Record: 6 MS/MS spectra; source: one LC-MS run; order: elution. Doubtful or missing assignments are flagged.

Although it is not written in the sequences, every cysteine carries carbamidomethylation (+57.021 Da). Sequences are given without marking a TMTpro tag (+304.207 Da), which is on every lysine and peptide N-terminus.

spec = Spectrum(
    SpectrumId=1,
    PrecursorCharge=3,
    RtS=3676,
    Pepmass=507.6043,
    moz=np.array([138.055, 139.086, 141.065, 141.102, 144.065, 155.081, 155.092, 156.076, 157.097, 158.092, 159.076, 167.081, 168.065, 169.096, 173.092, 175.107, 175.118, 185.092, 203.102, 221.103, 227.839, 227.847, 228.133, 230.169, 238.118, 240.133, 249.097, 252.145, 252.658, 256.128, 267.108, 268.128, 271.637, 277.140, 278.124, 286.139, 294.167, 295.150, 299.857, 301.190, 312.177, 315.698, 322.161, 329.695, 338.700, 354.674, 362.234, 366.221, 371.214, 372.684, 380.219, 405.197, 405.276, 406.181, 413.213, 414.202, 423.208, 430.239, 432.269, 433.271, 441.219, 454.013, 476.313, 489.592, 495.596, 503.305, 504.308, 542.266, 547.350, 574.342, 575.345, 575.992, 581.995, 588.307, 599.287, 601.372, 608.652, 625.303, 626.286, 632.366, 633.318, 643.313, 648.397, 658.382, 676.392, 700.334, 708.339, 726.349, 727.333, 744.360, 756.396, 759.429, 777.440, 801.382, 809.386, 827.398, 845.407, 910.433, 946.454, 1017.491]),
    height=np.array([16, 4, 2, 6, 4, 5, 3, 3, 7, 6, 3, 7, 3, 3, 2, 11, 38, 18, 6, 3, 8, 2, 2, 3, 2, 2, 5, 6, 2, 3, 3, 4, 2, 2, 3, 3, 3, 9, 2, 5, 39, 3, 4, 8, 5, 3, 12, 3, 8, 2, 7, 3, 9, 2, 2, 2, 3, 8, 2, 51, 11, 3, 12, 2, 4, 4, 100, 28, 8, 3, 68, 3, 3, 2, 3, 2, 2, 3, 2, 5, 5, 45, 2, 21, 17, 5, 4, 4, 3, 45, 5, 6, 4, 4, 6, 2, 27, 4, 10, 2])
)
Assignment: GAAATTTTTEHR
Certainty: firm, 99%
Mods: only the fixed ones
Molecular formula: C56[13C]7H106N18[15N]2O23
From protein: Serine/threonine-protein kinase WNK1 (WNK1, Q9H4A3)
Protein positions: 67-78
Stretches of unproven order: none
Explained peaks:
m/z 155.081: int AT-H2O
m/z 158.092: y1-NH3
m/z 173.092: int AT
m/z 175.107: int TT-CO
m/z 175.118: y1
m/z 185.092: int TT-H2O
m/z 203.102: int TT
m/z 249.097: int EH-H2O
m/z 267.108: int EH
m/z 271.637: y4^2
m/z 294.167: y2-H2O
m/z 295.150: y2-NH3
m/z 312.177: y2
m/z 322.161: y5^2
m/z 362.234: b1
m/z 372.684: y6^2
m/z 405.197: int TTTT
m/z 405.276: a2
m/z 414.202: y7-H2O^2
m/z 423.208: y7^2
m/z 433.271: b2
m/z 441.219: y3
m/z 476.313: a3
m/z 504.308: b3
m/z 542.266: y4
m/z 547.350: a4
m/z 575.345: b4
m/z 625.303: y5-H2O
m/z 626.286: y5-NH3
m/z 643.313: y5
m/z 648.397: a5
m/z 658.382: b5-H2O
m/z 676.392: b5
m/z 726.349: y6-H2O
m/z 727.333: y6-NH3
m/z 744.360: y6
m/z 759.429: b6-H2O
m/z 777.440: b6
m/z 827.398: y7-H2O
m/z 845.407: y7
m/z 946.454: y8
m/z 1017.491: y9

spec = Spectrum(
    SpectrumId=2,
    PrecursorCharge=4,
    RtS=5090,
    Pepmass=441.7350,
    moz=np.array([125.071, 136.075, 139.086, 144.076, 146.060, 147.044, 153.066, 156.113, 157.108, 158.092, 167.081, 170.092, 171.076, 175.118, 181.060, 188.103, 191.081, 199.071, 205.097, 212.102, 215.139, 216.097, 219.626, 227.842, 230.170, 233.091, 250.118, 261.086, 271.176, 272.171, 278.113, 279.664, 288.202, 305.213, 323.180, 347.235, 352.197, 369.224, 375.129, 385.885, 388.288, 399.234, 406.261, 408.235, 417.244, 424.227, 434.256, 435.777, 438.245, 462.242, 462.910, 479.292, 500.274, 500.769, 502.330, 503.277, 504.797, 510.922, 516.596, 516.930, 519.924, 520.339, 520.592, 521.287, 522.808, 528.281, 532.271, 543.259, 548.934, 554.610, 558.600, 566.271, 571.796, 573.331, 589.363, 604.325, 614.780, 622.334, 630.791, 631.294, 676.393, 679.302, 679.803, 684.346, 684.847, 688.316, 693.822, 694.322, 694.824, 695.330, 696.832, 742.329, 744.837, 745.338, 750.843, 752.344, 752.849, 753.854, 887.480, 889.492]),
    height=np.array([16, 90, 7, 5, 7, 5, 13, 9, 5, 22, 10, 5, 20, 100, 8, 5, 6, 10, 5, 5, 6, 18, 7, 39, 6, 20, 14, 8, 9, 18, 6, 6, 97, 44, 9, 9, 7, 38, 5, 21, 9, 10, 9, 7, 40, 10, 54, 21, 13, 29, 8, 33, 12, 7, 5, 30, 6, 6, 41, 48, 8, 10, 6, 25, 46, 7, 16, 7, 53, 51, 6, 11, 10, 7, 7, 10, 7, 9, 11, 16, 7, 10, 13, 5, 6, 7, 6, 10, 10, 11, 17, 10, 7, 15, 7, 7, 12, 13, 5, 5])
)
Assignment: ESTSSKS[+79.9663]PPR
Certainty: firm, 99%
Mods: phosphorylation on S7
Molecular formula: C59[13C]14H125N16[15N]4O27P
From protein: General transcription factor II-I (GTF2I, P78347)
Protein positions: 817-826
Stretches of unproven order: S5-S7
Explained peaks:
m/z 157.108: y1-H2O
m/z 158.092: y1-NH3
m/z 175.118: y1
m/z 219.626: y4-H3PO4^2
m/z 272.171: y2
m/z 305.213: cleaved tag
m/z 352.197: y3-NH3
m/z 369.224: y3
m/z 406.261: a1
m/z 417.244: p-H3PO4^4
m/z 434.256: b1
m/z 435.777: y5-H3PO4^2
m/z 438.245: y4-H3PO4
m/z 479.292: y6-H3PO4^2
m/z 503.277: b2-H2O
m/z 521.287: b2
m/z 522.808: y7-H3PO4^2
m/z 528.281: y6^2
m/z 571.796: y7^2
m/z 573.331: y8-H3PO4^2
m/z 604.325: b3-H2O
m/z 622.334: b3

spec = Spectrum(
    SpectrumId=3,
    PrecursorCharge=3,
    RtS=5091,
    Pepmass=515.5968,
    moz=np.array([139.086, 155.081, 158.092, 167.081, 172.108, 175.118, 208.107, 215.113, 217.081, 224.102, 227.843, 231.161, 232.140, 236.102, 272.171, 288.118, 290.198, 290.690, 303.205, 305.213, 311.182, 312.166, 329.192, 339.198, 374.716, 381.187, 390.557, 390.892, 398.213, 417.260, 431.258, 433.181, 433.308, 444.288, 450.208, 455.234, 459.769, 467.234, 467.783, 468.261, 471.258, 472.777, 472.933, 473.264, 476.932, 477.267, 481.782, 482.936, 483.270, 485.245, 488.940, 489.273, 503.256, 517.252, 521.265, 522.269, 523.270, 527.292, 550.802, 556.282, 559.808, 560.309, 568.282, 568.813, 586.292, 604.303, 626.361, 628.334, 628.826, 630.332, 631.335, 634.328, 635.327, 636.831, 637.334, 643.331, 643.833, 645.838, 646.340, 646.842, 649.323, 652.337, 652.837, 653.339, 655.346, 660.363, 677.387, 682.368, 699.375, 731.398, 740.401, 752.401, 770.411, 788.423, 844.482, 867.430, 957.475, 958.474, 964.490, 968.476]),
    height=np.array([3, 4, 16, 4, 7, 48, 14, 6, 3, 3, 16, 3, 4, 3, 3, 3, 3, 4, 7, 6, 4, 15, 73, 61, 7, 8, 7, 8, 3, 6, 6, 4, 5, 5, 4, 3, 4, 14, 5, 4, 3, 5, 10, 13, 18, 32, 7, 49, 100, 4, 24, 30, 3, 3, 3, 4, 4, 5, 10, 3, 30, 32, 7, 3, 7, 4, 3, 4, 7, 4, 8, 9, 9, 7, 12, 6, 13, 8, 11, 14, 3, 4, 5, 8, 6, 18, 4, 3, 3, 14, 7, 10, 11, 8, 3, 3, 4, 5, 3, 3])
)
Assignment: RTDALTSS[+79.9663]PGR
Certainty: fair, 70%
Runners-up: RTDALT[+79.9663]SSPGR, speculative, 20%; RTDALTS[+79.9663]SPGR, speculative, 5%
These differ only in where the modification sits.
From protein: DNA replication licensing factor MCM2 (MCM2, P49736)
Protein positions: 34-44
Explained peaks, taking the likeliest candidate:
m/z 158.092: y1-NH3
m/z 175.118: y1
m/z 215.113: y2-NH3
m/z 231.161: b1^2
m/z 232.140: y2
m/z 288.118: int TDA
m/z 305.213: cleaved tag
m/z 311.182: y3-H2O
m/z 312.166: y3-NH3
m/z 329.192: y3
m/z 339.198: b3^2
m/z 374.716: b4^2
m/z 398.213: y4-H3PO4
m/z 431.258: b5^2
m/z 472.777: b6-H2O^2
m/z 473.264: b6-NH3^2
m/z 481.782: b6^2
m/z 482.936: p-H3PO4^3
m/z 485.245: y5-H3PO4
m/z 559.808: b8-H3PO4^2
m/z 560.309: b8-H3PO4^2 isotope
m/z 586.292: y6-H3PO4
m/z 660.363: b3-NH3
m/z 677.387: b3
m/z 699.375: y7-H3PO4
m/z 731.398: b4-NH3
m/z 770.411: y8-H3PO4
m/z 844.482: b5-NH3

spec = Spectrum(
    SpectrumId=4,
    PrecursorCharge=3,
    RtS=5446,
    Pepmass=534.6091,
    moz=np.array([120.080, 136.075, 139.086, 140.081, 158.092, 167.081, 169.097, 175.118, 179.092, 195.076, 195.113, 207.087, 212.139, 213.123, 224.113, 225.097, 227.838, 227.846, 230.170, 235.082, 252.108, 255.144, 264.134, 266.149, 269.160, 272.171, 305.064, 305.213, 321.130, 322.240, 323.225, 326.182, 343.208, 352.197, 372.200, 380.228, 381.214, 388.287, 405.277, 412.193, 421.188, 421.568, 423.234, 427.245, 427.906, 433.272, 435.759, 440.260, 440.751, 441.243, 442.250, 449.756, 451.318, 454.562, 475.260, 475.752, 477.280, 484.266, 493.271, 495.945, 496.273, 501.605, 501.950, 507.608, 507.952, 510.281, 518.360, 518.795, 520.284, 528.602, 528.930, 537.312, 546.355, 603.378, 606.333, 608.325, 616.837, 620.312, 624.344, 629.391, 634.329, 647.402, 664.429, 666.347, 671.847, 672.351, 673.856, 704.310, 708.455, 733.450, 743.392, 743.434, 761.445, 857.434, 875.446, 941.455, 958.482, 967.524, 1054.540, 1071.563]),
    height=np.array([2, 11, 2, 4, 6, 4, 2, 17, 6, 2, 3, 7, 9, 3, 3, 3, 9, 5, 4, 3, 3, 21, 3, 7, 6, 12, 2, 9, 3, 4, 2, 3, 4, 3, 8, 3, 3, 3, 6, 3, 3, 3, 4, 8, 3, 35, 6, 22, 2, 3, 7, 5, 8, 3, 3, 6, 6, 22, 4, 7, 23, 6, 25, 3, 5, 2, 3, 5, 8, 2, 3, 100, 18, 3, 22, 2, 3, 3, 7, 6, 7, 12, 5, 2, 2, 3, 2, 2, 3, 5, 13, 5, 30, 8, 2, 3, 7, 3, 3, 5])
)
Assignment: QLTNHS[+79.9663]PPAPR
Certainty: firm, 99%
Mods: phosphorylation on S6
Molecular formula: C60[13C]7H110N19[15N]2O22P
From protein: Regulating synaptic membrane exocytosis protein 1 (RIMS1, Q86UR5)
Protein positions: 443-453
Stretches of unproven order: none
Explained peaks:
m/z 158.092: y1-NH3
m/z 169.097: int PA
m/z 175.118: y1
m/z 195.113: int PP
m/z 224.113: int NH-CO
m/z 252.108: int NH
m/z 255.144: y2-NH3
m/z 266.149: int PPA
m/z 269.160: y5^2
m/z 272.171: y2
m/z 305.064: int HS[+79.9663]
m/z 305.213: cleaved tag
m/z 326.182: y3-NH3
m/z 343.208: y3
m/z 372.200: y7-H3PO4^2
m/z 405.277: a1
m/z 421.188: y7^2
m/z 423.234: y4-NH3
m/z 433.272: b1
m/z 440.260: y4
m/z 440.751: b5-H2O^2
m/z 441.243: b5-NH3^2
m/z 449.756: b5^2
m/z 484.266: b6-H3PO4^2
m/z 501.950: p-H3PO4^3
m/z 518.360: a2
m/z 520.284: y5-NH3
m/z 528.602: p-H2O^3
m/z 528.930: p-NH3^3
m/z 537.312: y5
m/z 546.355: b2
m/z 606.333: y6-H3PO4
m/z 616.837: b9-H3PO4^2
m/z 629.391: b3-H2O
m/z 647.402: b3
m/z 704.310: y6
m/z 733.450: a4
m/z 743.392: y7-H3PO4
m/z 743.434: b4-H2O
m/z 761.445: b4
m/z 857.434: y8-H3PO4
m/z 958.482: y9-H3PO4
m/z 967.524: b6-H3PO4
m/z 1071.563: y10-H3PO4

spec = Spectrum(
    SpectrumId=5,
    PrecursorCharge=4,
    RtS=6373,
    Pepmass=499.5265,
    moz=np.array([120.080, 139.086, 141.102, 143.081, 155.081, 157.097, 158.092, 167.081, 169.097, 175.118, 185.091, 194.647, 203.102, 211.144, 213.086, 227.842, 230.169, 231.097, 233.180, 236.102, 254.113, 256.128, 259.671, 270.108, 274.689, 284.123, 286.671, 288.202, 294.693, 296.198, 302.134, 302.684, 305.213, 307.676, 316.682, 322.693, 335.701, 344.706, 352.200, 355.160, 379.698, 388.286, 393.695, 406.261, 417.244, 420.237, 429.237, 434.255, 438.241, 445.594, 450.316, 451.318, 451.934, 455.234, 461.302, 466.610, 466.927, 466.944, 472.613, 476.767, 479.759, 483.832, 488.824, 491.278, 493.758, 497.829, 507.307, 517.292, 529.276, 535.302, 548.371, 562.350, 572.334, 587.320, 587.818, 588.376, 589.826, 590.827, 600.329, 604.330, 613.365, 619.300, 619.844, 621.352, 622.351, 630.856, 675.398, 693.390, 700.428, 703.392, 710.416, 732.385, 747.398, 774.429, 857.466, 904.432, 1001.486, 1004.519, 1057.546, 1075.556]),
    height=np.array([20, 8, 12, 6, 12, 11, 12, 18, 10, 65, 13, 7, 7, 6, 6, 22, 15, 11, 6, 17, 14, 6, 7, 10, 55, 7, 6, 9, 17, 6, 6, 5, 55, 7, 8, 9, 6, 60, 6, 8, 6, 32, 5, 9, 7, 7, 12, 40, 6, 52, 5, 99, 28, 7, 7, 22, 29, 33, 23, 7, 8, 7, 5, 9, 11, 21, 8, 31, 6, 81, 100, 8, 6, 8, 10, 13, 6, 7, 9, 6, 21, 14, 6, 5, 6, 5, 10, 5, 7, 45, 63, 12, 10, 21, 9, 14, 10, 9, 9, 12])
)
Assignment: ETPAATEAPSSTPK
Certainty: firm, 99%
Mods: only the fixed ones
Molecular formula: C74[13C]14H145N17[15N]4O30
From protein: Brain acid soluble protein 1 (BASP1, P80723)
Protein positions: 185-198
Stretches of unproven order: P3-A4, T6-E7, P9-T12
Explained peaks:
m/z 256.128: int APS
m/z 274.689: y2^2
m/z 284.123: int ATE-H2O
m/z 302.134: int ATE
m/z 305.213: cleaved tag
m/z 406.261: a1
m/z 434.255: b1
m/z 451.318: y1
m/z 507.307: a2
m/z 517.292: b2-H2O
m/z 535.302: b2
m/z 548.371: y2
m/z 675.398: a4
m/z 703.392: b4
m/z 774.429: b5
m/z 857.466: b6-H2O
m/z 1004.519: b7
m/z 1057.546: b8-H2O
m/z 1075.556: b8

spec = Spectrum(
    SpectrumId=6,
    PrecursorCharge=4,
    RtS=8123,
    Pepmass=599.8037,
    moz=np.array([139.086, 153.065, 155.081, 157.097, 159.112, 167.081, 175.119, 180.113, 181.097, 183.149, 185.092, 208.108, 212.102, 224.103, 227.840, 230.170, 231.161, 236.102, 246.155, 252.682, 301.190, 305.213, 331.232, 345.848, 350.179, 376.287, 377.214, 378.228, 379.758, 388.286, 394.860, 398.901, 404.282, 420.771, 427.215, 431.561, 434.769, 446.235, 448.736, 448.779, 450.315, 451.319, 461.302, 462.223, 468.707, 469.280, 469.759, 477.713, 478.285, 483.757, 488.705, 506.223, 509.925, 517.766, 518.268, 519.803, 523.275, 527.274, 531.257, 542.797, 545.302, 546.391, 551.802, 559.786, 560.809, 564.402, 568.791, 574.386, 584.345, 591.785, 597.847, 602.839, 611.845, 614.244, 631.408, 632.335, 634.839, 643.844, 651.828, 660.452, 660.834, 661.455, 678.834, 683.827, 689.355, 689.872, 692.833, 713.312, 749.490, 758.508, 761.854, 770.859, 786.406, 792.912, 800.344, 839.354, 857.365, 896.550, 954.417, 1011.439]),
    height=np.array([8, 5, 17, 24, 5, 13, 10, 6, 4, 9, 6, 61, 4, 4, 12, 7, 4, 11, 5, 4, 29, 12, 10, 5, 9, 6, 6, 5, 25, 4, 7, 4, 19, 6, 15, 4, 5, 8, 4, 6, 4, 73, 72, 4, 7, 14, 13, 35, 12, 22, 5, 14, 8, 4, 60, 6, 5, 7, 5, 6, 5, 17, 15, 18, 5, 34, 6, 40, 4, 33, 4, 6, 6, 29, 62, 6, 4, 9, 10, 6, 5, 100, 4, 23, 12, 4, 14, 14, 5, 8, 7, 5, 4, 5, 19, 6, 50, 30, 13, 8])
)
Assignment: RAS[+79.9663]PGLSM[+15.9949]PSSS[+79.9663]PPIK
Certainty: fair, 65%
Runners-up: RAS[+79.9663]PGLSM[+15.9949]PSS[+79.9663]SPPIK, speculative, 15%; RAS[+79.9663]PGLSM[+15.9949]PS[+79.9663]SSPPIK, speculative, 10%; RAS[+79.9663]PGLS[+79.9663]M[+15.9949]PSSSPPIK, speculative, 5%
These differ only in where the modification sits.
From protein: Krueppel-like factor 3 (KLF3, P57682)
Protein positions: 90-105
Explained peaks, taking the likeliest candidate:
m/z 231.161: b1^2
m/z 301.190: b3-H3PO4^2
m/z 305.213: cleaved tag
m/z 331.232: y3^2
m/z 350.179: b3^2
m/z 378.228: b5-H3PO4^2
m/z 379.758: y4^2
m/z 427.215: b5^2
m/z 434.769: b6-H3PO4^2
m/z 451.319: y1
m/z 478.285: b7-H3PO4^2
m/z 483.757: b6^2
m/z 518.268: b7-H2O^2
m/z 527.274: b7^2
m/z 546.391: y2-H2O
m/z 551.802: b8-H3PO4^2
m/z 564.402: y2
m/z 591.785: b8-H2O^2
m/z 643.844: b10-H3PO4^2
m/z 661.455: y3
m/z 683.827: b10-H2O^2
m/z 692.833: b10^2
m/z 758.508: y4
m/z 770.859: b12-H3PO4^2

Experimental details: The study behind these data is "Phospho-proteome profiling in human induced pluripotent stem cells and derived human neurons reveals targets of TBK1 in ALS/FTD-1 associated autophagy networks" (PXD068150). Taxon: Homo sapiens. enzyme=trypsin. Peptides were fragmented with HCD.